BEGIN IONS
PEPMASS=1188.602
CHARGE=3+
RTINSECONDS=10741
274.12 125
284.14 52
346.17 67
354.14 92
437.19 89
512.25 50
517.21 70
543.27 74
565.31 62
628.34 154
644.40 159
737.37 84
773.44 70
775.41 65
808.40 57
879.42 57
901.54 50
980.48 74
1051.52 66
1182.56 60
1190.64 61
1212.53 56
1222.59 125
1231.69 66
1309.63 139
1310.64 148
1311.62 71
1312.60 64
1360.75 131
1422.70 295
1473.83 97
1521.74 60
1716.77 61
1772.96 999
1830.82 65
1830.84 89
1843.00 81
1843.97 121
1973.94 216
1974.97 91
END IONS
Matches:
1. GAQTTLYTVLSDNLISGGYYSNC(+57.02)ALKEPSTIVK - uncertain, 60%
Fragment annotation:
mz,ion
644.40,y6
773.44,y7
901.54,y8
1973.94,y18

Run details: organism=Schistosoma mansoni. The study maps the proteins of the esophagus and gut of adult Schistosoma mansoni to find vaccine candidates targeted by protective immunity. Dissected esophageal fragments and male heads were compared by shotgun proteomics with the posterior third of the male body, used as a reference proteome for relative quantification. Sample conditions: material: male posterior third (back end); time: adult, 45 days after mouse infection; sex: male. Enzymatic digestion was performed using trypsin.